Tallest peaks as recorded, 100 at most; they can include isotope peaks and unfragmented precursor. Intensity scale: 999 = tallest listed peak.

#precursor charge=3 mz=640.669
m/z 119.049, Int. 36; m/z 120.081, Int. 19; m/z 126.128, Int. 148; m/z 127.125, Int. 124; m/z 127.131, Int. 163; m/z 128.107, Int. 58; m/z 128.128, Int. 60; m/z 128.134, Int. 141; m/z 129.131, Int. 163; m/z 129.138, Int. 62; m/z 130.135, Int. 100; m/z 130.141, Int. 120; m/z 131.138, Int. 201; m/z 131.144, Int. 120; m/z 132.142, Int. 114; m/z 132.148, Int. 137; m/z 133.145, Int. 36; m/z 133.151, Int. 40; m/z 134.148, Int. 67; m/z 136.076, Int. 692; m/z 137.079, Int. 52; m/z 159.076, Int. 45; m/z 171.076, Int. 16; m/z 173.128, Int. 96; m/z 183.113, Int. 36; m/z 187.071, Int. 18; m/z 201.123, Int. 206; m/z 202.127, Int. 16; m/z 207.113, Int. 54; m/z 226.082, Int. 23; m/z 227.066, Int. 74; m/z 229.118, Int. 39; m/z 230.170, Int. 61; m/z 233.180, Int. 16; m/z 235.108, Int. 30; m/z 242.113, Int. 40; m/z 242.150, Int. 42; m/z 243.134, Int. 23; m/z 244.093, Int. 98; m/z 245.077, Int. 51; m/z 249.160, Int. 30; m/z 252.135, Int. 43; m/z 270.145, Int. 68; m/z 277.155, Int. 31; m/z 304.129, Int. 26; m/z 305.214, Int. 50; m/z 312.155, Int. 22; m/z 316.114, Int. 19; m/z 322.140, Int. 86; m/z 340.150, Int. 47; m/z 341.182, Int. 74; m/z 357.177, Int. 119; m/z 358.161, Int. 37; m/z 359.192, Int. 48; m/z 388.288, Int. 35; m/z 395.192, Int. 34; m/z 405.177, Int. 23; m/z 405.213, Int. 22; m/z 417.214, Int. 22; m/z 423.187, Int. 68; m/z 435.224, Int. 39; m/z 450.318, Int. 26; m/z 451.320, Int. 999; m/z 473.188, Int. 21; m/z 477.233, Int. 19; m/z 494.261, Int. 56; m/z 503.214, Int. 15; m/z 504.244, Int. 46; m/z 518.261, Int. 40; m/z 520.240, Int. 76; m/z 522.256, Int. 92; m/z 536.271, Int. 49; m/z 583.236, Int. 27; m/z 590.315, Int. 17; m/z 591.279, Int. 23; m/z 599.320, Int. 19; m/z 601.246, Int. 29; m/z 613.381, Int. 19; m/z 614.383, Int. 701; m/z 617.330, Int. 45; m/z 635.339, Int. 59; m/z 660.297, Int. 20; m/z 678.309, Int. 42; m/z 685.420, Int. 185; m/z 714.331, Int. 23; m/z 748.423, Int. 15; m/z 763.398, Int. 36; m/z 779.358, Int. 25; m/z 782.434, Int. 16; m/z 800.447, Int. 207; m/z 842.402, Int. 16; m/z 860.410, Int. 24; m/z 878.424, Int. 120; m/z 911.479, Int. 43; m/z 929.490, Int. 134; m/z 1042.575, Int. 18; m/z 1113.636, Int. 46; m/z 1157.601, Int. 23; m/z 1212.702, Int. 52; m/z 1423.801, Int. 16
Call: VTSAYLQDIEDAYK[TMTpro] 99%
Modified residues: a TMTpro tag on K14
Monoisotopic mass: 1918.9849 Da
Matched intensity: 88%
Cleavages seen: 11 of 13
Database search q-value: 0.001
Neutral mass: 1918.985 Da
Fragment annotation: 451.320: y1, 614.383: y2, 136.076: imm Y, 800.447: y4, 201.123: b2, 131.138: reporter ion, 685.420: y3, 127.131: reporter ion, 129.131: reporter ion, 126.128: reporter ion, 128.134: reporter ion, 132.148: reporter ion, 929.490: y5, 127.125: reporter ion, 131.144: reporter ion, 130.141: reporter ion, 878.424: b8, 357.177: LQD internal, 132.142: reporter ion, 130.135: reporter ion, 244.093: QD internal, 173.128: a2, 522.256: b5, 322.140: SAY internal, 520.240: YLQD internal, 341.182: b4-H2O, 227.066: ED-H2O internal, 270.145: b3-H2O, 423.187: TSAY internal, 134.148: reporter ion, 129.138: reporter ion, 128.128: reporter ion, 635.339: b6, 494.261: a5, 207.113: AY-CO internal, 137.079: imm Y M+1, 245.077: ED internal, 305.214: whole tag, 359.192: b4, 340.150: DIE-H2O internal, 504.244: b5-H2O, 159.076: SA internal, 617.330: b6-H2O, 911.479: y5-H2O, 242.150: LQ internal, 133.151: reporter ion, 435.224: SAYL internal, 229.118: DI internal, 358.161: DIE internal, 133.145: reporter ion, 183.113: b2-H2O, 763.398: b7, 277.155: YL internal, 249.160: YL-CO internal, 235.108: AY internal, 304.129: SAY-H2O internal, 860.410: b8-H2O, 243.134: IE internal, 1157.601: y7, 405.213: YLQ internal, 473.188: DIED internal, 316.114: EDA internal, 1042.575: y6, 187.071: DA internal, 782.434: y4-H2O, 202.127: b2 M+1

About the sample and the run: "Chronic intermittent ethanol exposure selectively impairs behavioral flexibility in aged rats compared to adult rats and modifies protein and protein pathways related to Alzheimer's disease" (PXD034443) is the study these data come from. Sampled organism(s): Rattus norvegicus. Experimental condition: material: hippocampus; time: young adult (8 weeks old at start); tmt mix: ethanol gavage and water gavage rats; fraction: 13. Peptides were generated by digestion with trypsin. The mass spectrometer was Q Exactive HF.